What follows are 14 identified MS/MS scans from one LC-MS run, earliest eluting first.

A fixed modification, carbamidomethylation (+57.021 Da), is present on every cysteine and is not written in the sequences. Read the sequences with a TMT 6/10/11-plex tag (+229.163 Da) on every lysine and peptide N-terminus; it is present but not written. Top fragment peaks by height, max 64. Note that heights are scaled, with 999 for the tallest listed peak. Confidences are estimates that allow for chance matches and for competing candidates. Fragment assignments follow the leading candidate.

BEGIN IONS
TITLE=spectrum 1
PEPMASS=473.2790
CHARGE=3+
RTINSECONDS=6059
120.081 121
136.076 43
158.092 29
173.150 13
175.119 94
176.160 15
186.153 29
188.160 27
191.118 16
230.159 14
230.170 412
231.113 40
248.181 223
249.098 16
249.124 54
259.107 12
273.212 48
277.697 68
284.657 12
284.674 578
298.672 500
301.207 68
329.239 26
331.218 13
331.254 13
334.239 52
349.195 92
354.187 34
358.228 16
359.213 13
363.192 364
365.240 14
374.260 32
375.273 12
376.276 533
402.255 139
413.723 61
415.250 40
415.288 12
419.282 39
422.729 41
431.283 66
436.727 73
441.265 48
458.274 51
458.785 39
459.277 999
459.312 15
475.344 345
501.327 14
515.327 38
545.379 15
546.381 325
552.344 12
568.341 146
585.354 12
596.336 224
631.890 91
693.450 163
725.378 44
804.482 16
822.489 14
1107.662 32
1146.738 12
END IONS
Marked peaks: {"y1": 376.276, "y2": 475.344, "y3": 546.381, "y4": 693.450, "y5": 822.489, "b1": 301.207, "b2": 402.255, "b3": 459.277, "b4": 596.336, "b4^2": 298.672, "b5": 725.378, "b5^2": 363.192, "b6^2": 436.727, "y5-18": 804.482, "b3-18": 441.265, "b5-18^2": 354.187, "a1": 273.212, "a2": 374.260, "a3": 431.283, "a4": 568.341, "Imm-F": 120.081, "whole tag": 230.170}
Candidate peptides:
1. ATGHEFAVK [very strong, 99%]
Modified residues: only the fixed ones | Taxon: Homo sapiens | Order not fixed by the main ion series: none

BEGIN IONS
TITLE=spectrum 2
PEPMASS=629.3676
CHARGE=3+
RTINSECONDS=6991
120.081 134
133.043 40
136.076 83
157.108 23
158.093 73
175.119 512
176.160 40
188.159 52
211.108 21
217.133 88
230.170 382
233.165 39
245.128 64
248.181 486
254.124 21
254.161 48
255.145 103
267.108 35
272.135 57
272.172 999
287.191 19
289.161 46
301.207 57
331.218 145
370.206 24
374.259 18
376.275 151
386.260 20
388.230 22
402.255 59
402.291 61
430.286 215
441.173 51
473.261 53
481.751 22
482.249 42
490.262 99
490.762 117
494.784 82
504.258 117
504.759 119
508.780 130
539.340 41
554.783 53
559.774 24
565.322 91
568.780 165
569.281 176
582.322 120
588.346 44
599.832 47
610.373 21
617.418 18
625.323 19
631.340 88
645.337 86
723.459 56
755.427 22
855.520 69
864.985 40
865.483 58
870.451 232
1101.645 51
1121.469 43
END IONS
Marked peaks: {"y1": 376.275, "y2": 539.340, "y3": 610.373, "y4": 723.459, "b4^2": 370.206, "b8^2": 582.322, "a1": 331.218, "Imm-Y": 136.076, "whole tag": 230.170}
Candidate peptides:
1. ESHRLPVDIAYK [strong, 90%]
Modified residues: only the fixed ones | Taxon: Homo sapiens | Order not fixed by the main ion series: E1-R4, L5-D8

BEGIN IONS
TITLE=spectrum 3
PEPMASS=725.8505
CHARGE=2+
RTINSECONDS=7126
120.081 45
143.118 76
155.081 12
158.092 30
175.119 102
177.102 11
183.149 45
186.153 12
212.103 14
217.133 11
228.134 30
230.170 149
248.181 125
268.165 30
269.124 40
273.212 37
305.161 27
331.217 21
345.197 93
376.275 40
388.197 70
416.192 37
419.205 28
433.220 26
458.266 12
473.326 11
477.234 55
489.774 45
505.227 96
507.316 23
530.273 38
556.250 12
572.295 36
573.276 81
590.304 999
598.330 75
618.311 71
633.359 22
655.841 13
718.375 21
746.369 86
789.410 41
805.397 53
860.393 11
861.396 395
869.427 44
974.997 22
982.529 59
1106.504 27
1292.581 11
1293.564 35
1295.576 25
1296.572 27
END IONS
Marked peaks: {"y1": 175.119, "y6": 590.304, "y10": 1106.504, "b1": 345.197, "b2": 505.227, "b3": 618.311, "b4": 746.369, "b5": 861.396, "y1-17": 158.092, "y2-17": 305.161, "y4-17": 419.205, "y6-17": 573.276, "a2": 477.234, "a4": 718.375, "internal PG": 155.081, "internal PGG": 212.103, "internal PGGG": 269.124, "internal PGGGF": 416.192, "Imm-F": 120.081, "whole tag": 230.170}
Candidate peptides:
1. DCLQDPGGGFR [very strong, 99%]
Modified residues: only the fixed ones | Taxon: Homo sapiens | Order not fixed by the main ion series: P6-F10

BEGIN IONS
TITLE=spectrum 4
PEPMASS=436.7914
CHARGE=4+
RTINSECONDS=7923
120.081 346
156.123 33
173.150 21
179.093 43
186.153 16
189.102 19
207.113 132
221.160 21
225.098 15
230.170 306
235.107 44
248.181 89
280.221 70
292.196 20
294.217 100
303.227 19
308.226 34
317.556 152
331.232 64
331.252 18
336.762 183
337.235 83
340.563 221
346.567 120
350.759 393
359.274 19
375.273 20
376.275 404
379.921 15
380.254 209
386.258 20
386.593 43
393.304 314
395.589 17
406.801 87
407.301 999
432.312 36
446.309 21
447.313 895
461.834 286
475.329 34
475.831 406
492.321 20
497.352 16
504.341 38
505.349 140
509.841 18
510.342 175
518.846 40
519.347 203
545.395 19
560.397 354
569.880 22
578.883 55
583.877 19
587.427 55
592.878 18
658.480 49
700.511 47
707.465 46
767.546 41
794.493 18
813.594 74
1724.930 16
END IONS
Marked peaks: {"y1": 376.275, "y2": 447.313, "y3": 560.397, "y4": 707.465, "y5": 794.493, "b1": 587.427, "b1^2": 294.217, "b2": 700.511, "b2^2": 350.759, "b3": 813.594, "b3^2": 407.301, "b4^2": 475.831, "b4^3": 317.556, "b5^2": 519.347, "b5^3": 346.567, "b6^2": 592.878, "b6^3": 395.589, "b5-18^2": 510.342, "b6-18^2": 583.877, "internal SF-28": 207.113, "internal HS": 225.098, "internal SF": 235.107, "Imm-F": 120.081, "whole tag": 230.170}
Candidate peptides:
1. KLLHSFLAK [very strong, 99%]
Modified residues: only the fixed ones | Taxon: Homo sapiens | Order not fixed by the main ion series: none

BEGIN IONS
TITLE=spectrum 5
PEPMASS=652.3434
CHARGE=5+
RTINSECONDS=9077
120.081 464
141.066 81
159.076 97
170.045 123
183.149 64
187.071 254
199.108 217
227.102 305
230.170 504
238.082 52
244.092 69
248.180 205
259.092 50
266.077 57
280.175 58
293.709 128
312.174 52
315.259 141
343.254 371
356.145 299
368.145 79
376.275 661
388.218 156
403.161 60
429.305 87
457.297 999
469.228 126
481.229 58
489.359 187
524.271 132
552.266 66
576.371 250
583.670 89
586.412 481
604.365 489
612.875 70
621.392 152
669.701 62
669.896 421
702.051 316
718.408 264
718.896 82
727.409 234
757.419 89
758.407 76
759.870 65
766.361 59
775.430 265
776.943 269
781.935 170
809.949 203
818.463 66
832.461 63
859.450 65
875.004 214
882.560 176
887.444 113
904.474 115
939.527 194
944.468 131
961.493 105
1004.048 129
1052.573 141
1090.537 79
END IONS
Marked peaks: {"y1": 376.275, "y2": 489.359, "y3": 586.412, "y3^2": 293.709, "y6": 882.560, "y8^2": 612.875, "y9^2": 669.896, "y10^2": 727.409, "y11^2": 776.943, "b1": 343.254, "b2": 457.297, "b3": 604.365, "b4": 718.408, "b5": 775.430, "b6": 904.474, "b7": 961.493, "b8": 1090.537, "y10-17^2": 718.896, "b5-18": 757.419, "b5-17": 758.407, "b6-17": 887.444, "b7-17": 944.468, "a1": 315.259, "a2": 429.305, "a3": 576.371, "internal GE-28": 159.076, "internal GE": 187.071, "internal EP-28": 199.108, "internal EP": 227.102, "internal GEG": 244.092, "internal EE": 259.092, "internal EPE": 356.145, "internal PEEL": 469.228, "Imm-F": 120.081, "whole tag": 230.170}
Candidate peptides:
1. LNFNGEGEPEELM[Oxidation]VDNWRPAQPLK [strong, 90%]
Modified residues: oxidation on M13 | Taxon: Homo sapiens | Order not fixed by the main ion series: P9-M13, W17-R18, P19-Q21

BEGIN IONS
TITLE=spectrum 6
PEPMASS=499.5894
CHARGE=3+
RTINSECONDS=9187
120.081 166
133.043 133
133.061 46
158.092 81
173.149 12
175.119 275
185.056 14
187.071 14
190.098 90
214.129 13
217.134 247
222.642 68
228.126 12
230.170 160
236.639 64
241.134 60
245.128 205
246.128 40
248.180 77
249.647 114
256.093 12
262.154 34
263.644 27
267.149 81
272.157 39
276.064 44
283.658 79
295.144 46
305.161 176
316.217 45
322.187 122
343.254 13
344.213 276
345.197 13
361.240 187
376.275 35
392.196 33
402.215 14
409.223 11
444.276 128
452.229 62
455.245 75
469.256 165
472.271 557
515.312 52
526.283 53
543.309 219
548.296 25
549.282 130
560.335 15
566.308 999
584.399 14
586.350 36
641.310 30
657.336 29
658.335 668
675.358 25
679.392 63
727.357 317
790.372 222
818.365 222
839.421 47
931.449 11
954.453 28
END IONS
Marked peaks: {"y1": 175.119, "y2": 322.187, "y3": 469.256, "y4": 566.308, "y4^2": 283.658, "y5": 679.392, "y6": 839.421, "y7": 954.453, "b1": 344.213, "b2": 472.271, "b3": 543.309, "b4": 658.335, "b5": 818.365, "b6": 931.449, "y1-17": 158.092, "y2-17": 305.161, "y3-17": 452.229, "y4-18": 548.296, "y4-17": 549.282, "b2-17": 455.245, "b3-17": 526.283, "b4-17": 641.310, "a1": 316.217, "a2": 444.276, "a3": 515.312, "a5": 790.372, "internal AD": 187.071, "internal PF-28": 217.134, "internal PF": 245.128, "internal FF-28": 267.149, "internal DC": 276.064, "internal FF": 295.144, "internal PFF": 392.196, "Imm-F": 120.081, "Imm-C(cam)": 133.043, "whole tag": 230.170}
Candidate peptides:
1. NQADCIPFFR [very strong, 99%]
Modified residues: only the fixed ones | Taxon: Homo sapiens | Order not fixed by the main ion series: none

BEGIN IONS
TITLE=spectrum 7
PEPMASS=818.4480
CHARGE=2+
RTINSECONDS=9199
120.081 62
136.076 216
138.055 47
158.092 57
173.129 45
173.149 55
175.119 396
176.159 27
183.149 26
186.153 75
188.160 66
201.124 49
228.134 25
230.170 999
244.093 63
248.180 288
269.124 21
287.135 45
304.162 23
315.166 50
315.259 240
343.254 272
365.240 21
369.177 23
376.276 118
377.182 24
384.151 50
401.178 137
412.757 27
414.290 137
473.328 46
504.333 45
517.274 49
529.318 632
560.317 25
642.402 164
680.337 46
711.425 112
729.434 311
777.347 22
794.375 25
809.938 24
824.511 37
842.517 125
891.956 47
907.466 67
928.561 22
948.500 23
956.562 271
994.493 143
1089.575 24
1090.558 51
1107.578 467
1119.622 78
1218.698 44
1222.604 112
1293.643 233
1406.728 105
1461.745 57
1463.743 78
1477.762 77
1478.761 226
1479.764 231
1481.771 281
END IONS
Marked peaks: {"y1": 175.119, "y2": 304.162, "y4": 517.274, "y5": 680.337, "y6": 794.375, "y7": 907.466, "y8": 994.493, "y9": 1107.578, "y10": 1222.604, "y11": 1293.643, "b1": 343.254, "b2": 414.290, "b3": 529.318, "b4": 642.402, "b5": 729.434, "b6": 842.517, "b7": 956.562, "b8": 1119.622, "b9": 1218.698, "y1-17": 158.092, "y2-17": 287.135, "y3-17": 401.178, "y6-17": 777.347, "y9-18": 1089.575, "y9-17": 1090.558, "b5-18": 711.425, "b6-18": 824.511, "a1": 315.259, "a7": 928.561, "p-17^2": 809.938, "internal IS-28": 173.129, "internal IS": 201.124, "internal IN": 228.134, "internal NE": 244.093, "internal SIN": 315.166, "internal NYV": 377.182, "Imm-Y": 136.076, "whole tag": 230.170}
Candidate peptides:
1. LADISINYVNER [very strong, 99%]
Modified residues: only the fixed ones | Taxon: Homo sapiens | Order not fixed by the main ion series: none

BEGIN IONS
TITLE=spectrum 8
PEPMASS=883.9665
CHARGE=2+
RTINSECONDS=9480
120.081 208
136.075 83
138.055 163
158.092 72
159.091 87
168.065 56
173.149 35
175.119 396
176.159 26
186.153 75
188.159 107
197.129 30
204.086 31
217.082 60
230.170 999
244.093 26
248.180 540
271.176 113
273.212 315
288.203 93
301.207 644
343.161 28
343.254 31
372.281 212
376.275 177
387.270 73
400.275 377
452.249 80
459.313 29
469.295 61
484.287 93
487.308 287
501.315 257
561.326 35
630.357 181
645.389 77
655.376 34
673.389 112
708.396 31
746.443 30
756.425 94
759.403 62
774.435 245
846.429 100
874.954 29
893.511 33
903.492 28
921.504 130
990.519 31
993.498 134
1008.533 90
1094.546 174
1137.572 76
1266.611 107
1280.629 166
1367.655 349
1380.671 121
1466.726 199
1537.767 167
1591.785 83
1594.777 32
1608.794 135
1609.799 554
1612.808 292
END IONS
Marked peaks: {"y1": 175.119, "y2": 288.203, "y3": 387.270, "y4": 501.315, "y5": 630.357, "y6": 759.403, "y7": 846.429, "y8": 993.498, "y9": 1094.546, "y10": 1280.629, "y11": 1367.655, "y12": 1466.726, "b1": 301.207, "b2": 400.275, "b3": 487.308, "b4": 673.389, "b5": 774.435, "b6": 921.504, "b7": 1008.533, "b8": 1137.572, "b9": 1266.611, "b10": 1380.671, "y1-17": 158.092, "y2-17": 271.176, "y4-17": 484.287, "b3-18": 469.295, "b4-18": 655.376, "b5-18": 756.425, "b6-18": 903.492, "b7-18": 990.519, "a1": 273.212, "a2": 372.281, "a3": 459.313, "a4": 645.389, "a5": 746.443, "a6": 893.511, "p-18^2": 874.954, "internal SE": 217.082, "internal EN": 244.093, "internal ENV": 343.161, "Imm-F": 120.081, "Imm-W": 159.091, "whole tag": 230.170}
Candidate peptides:
1. AVSWTFSEENVIR [very strong, 99%]
Modified residues: only the fixed ones | Taxon: Homo sapiens | Order not fixed by the main ion series: none

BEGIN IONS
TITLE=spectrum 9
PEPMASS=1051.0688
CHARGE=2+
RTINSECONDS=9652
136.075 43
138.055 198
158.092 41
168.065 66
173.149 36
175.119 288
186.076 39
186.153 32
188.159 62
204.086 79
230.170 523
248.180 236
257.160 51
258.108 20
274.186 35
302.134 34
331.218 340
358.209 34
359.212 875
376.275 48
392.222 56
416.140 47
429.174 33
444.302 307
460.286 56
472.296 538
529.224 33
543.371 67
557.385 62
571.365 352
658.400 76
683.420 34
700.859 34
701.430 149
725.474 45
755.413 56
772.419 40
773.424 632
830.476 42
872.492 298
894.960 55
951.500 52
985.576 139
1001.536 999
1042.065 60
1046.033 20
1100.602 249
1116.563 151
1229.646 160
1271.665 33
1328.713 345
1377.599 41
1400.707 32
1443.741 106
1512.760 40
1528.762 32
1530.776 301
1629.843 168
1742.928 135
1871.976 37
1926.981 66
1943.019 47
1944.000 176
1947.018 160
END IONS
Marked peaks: {"y1": 175.119, "y2": 274.186, "y4": 460.286, "y6": 701.430, "y7": 830.476, "y9": 1001.536, "y10": 1116.563, "y11": 1229.646, "y12": 1328.713, "y13": 1443.741, "y14": 1530.776, "y15": 1629.843, "y16": 1742.928, "b1": 359.212, "b2": 472.296, "b3": 571.365, "b4": 658.400, "b5": 773.424, "b6": 872.492, "b7": 985.576, "b8": 1100.602, "b10": 1271.665, "b11": 1400.707, "b12": 1528.762, "y1-17": 158.092, "y2-17": 257.160, "y6-18": 683.420, "y14-18": 1512.760, "b5-18": 755.413, "a1": 331.218, "a2": 444.302, "a3": 543.371, "p-18^2": 1042.065, "internal EQ": 258.108, "internal VSD": 302.134, "internal DGNE": 416.140, "internal GNEQ": 429.174, "whole tag": 230.170}
Candidate peptides:
1. EIVSDVIDGNEQLSVVR [very strong, 99%]
Modified residues: only the fixed ones | Taxon: Homo sapiens | Order not fixed by the main ion series: G9-N10, S14-V15

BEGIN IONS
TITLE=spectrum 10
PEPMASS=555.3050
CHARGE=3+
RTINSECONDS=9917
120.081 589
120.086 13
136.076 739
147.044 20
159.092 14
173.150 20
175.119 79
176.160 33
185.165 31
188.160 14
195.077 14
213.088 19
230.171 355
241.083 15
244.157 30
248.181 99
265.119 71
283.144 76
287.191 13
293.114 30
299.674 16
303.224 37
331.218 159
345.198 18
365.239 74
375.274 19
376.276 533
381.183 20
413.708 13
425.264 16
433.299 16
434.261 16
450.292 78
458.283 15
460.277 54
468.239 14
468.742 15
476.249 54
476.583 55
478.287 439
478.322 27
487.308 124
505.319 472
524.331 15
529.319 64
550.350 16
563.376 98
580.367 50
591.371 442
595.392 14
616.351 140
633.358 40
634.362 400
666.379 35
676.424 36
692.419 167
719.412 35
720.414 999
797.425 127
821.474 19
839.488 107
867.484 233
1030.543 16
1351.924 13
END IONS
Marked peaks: {"y1": 376.276, "y2": 505.319, "y3": 634.362, "y4": 797.425, "b1": 331.218, "b2": 478.287, "b3": 591.371, "b4": 720.414, "b5": 867.484, "b6": 1030.543, "y2-18": 487.308, "y2-18^2": 244.157, "y3-18": 616.351, "b2-18": 460.277, "a1": 303.224, "a2": 450.292, "a3": 563.376, "a4": 692.419, "a5": 839.488, "internal YE-28": 265.119, "internal YE": 293.114, "Imm-F": 120.081, "Imm-Y": 136.076, "whole tag": 230.171}
Candidate peptides:
1. TFLEFYEEK [very strong, 99%]
Modified residues: only the fixed ones | Taxon: Homo sapiens | Order not fixed by the main ion series: none

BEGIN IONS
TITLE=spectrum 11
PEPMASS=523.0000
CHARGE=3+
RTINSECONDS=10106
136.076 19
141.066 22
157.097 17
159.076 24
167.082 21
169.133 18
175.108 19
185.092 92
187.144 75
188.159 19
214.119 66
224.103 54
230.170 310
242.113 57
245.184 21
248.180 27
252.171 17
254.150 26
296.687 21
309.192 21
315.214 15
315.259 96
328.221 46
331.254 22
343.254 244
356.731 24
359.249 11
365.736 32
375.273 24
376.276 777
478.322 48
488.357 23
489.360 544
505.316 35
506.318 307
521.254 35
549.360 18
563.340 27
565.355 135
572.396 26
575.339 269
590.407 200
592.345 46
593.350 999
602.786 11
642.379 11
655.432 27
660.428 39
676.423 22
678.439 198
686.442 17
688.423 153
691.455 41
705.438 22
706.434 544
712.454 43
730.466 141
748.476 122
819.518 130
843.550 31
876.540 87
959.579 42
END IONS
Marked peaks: {"y1": 376.276, "y2": 489.360, "y2^2": 245.184, "y3": 590.407, "y4": 691.455, "y5": 748.476, "b1": 343.254, "b2": 506.318, "b3": 593.350, "b4": 706.434, "b5": 819.518, "b6": 876.540, "y1-17": 359.249, "y3-18": 572.396, "y5-18": 730.466, "y5-18^2": 365.736, "y6-18": 843.550, "b3-18": 575.339, "b4-18": 688.423, "b7-18": 959.579, "a1": 315.259, "a2": 478.322, "a3": 565.355, "a4": 678.439, "internal GT-18": 141.066, "internal GT": 159.076, "Imm-Y": 136.076, "whole tag": 230.170}
Candidate peptides:
1. LYSILGTTLK [very strong, 99%]
Modified residues: only the fixed ones | Taxon: Homo sapiens | Order not fixed by the main ion series: none

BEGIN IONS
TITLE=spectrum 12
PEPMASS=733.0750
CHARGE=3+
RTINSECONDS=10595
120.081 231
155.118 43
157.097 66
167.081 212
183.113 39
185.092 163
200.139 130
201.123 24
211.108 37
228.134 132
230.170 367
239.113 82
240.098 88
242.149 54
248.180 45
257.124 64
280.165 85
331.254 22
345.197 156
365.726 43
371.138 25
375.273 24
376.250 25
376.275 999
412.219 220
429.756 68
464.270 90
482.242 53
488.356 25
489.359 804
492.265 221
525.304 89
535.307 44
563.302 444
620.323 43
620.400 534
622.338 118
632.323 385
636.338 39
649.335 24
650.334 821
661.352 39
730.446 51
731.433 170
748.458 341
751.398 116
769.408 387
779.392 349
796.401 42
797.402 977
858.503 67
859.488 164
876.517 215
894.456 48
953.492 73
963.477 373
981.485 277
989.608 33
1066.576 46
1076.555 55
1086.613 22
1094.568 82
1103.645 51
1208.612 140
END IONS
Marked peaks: {"y1": 376.275, "y2": 489.359, "y3": 620.400, "y4": 748.458, "y5": 876.517, "y6": 989.608, "y7": 1103.645, "b1": 345.197, "b2": 492.265, "b3": 563.302, "b4": 650.334, "b5": 797.402, "b6": 894.456, "b7": 981.485, "b8": 1094.568, "b9": 1208.612, "y4-18": 730.446, "y4-17": 731.433, "y5-17": 859.488, "y7-17": 1086.613, "b4-18": 632.323, "b5-18": 779.392, "b7-18": 963.477, "b8-18": 1076.555, "a2": 464.270, "a3": 535.307, "a4": 622.338, "a5": 769.408, "a7": 953.492, "a8": 1066.576, "internal PS-28": 157.097, "internal PS-18": 167.081, "internal SI-18": 183.113, "internal PS": 185.092, "internal IN-28": 200.139, "internal SI": 201.123, "internal IN": 228.134, "internal LQ": 242.149, "internal QQ": 257.124, "internal PSIN": 412.219, "internal PSINL": 525.304, "Imm-F": 120.081, "whole tag": 230.170}
Candidate peptides:
1. DFASFPSINLQQMLK [very strong, 99%]
Modified residues: only the fixed ones | Taxon: Homo sapiens | Order not fixed by the main ion series: none

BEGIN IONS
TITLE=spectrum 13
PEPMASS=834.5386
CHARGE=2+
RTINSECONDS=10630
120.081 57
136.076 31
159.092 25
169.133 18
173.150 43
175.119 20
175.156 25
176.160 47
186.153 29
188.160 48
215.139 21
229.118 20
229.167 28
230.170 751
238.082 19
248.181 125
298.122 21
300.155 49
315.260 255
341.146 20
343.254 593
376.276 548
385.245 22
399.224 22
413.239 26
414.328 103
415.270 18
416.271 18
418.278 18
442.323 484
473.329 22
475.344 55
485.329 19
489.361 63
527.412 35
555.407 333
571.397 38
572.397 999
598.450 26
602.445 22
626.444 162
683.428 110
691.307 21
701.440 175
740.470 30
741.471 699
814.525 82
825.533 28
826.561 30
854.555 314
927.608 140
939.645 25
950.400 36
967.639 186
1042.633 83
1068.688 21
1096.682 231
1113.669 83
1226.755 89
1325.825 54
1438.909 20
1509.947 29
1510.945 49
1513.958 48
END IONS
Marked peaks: {"y1": 376.276, "y2": 475.344, "y3": 572.397, "y4": 701.440, "y5": 814.525, "y6": 927.608, "y7": 1042.633, "y8": 1113.669, "y9": 1226.755, "y10": 1325.825, "b1": 343.254, "b2": 442.323, "b3": 555.407, "b4": 626.444, "b5": 741.471, "b6": 854.555, "b7": 967.639, "b8": 1096.682, "y4-18": 683.428, "a1": 315.260, "a2": 414.328, "a3": 527.412, "a4": 598.450, "a6": 826.561, "a7": 939.645, "a8": 1068.688, "p-18^2": 825.533, "internal DL": 229.118, "internal LAD": 300.155, "internal VLAD": 399.224, "internal LADL": 413.239, "whole tag": 230.170}
Candidate peptides:
1. LVLADLLEPVK [very strong, 99%]
Modified residues: only the fixed ones | Taxon: Homo sapiens | Order not fixed by the main ion series: none

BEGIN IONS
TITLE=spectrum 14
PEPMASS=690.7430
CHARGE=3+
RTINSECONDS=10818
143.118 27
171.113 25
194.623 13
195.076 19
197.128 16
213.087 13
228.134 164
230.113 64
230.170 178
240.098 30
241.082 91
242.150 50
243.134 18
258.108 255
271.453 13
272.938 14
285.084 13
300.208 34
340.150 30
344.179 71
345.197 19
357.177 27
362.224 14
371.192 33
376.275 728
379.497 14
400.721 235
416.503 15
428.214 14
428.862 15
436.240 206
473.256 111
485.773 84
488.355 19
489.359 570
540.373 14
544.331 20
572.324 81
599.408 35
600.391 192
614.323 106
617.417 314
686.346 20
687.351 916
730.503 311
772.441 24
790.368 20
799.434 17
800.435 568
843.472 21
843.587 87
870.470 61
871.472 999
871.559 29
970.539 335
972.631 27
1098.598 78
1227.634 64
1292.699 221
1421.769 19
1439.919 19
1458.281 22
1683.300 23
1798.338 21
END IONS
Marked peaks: {"y1": 376.275, "y2": 489.359, "y3": 617.417, "y4": 730.503, "y5": 843.587, "y6": 972.631, "b1": 345.197, "b2": 473.256, "b3": 572.324, "b4": 687.351, "b5": 800.435, "b6": 871.472, "b7": 970.539, "b8": 1098.598, "b9": 1227.634, "y3-18": 599.408, "a3": 544.331, "a5": 772.441, "a6": 843.472, "internal AV-28": 143.118, "internal AV": 171.113, "internal QV": 228.134, "internal QE-28": 230.113, "internal QE-18": 240.098, "internal LQ": 242.150, "internal EL": 243.134, "internal QE": 258.108, "internal VQE": 357.177, "internal QEL": 371.192, "internal AVQE": 428.214, "whole tag": 230.170}
Candidate peptides:
1. DQVDIAVQELLQLK [very strong, 99%]
Modified residues: only the fixed ones | Taxon: Homo sapiens | Order not fixed by the main ion series: none

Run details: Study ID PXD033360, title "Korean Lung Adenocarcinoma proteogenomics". The sample was prepared from Homo sapiens. Proteogenomic study of lung adenocarcinoma in never-smokers lacking EGFR and ALK alterations, integrating genome, transcriptome and TMT-based proteome and phosphoproteome of tumors and adjacent normal tissue. Tumors were classified into proliferation, immune, angiogenesis and metabolism subgroups with distinct outcomes. Each run is one high-pH fraction of a TMT 10-plex set mixing several patients' samples. Digestion of the proteins employed trypsin. Instrument used: Q Exactive. Fragmentation used: HCD.